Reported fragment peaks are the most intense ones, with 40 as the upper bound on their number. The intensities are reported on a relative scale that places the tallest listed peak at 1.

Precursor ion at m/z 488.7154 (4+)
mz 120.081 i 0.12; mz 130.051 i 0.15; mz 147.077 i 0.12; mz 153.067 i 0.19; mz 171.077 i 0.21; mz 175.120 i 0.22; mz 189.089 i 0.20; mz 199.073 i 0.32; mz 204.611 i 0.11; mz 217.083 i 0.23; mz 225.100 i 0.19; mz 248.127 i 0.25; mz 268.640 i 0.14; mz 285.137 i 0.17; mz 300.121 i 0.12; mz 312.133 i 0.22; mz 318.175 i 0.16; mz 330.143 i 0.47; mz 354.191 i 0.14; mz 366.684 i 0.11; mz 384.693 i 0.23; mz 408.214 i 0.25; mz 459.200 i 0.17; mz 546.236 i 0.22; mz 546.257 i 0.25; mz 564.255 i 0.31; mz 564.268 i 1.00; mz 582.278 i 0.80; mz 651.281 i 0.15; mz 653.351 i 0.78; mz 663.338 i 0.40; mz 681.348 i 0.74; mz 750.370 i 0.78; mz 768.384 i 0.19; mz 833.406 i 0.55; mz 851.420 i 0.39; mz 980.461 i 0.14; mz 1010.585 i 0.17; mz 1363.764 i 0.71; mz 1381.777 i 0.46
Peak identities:
330.143 y3
564.255 y5
651.281 y6
408.214 b4
204.611 b4²⁺
248.127 b5²⁺
582.278 b6
681.348 b7
768.384 b8
384.693 b8²⁺
312.133 y3-H2O
459.200 y4-H2O
546.236 y5-H2O
564.268 b6-H2O
663.338 b7-H2O
750.370 b8-H2O
851.420 b9-H2O
980.461 b10-H2O
653.351 a7
171.077 int ST-H2O
189.089 int ST
199.073 int ES-H2O
217.083 int ES
225.100 int HS
285.137 int FH
120.081 imm F
Candidates, best first: {"RGGHSSVSTESESSSFHSS": "high"}
PTMs: none | Monoisotopic mass: 1950.8304 Da | Precursor mass error: +1.1 ppm | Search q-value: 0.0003 | Protein: C-X-C chemokine receptor type 4 (CXCR4, P61073)

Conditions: The sample comes from Homo sapiens. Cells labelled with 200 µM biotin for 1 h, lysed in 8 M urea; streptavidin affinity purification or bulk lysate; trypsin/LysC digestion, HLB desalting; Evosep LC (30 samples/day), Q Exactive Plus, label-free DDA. The sample: strain: Jurkat clone E6-1; material: cells; medium: RPMI-1640 with 10% FBS. Proteins were cut into peptides with trypsin. Note that fragments of known charge are reported as if singly charged.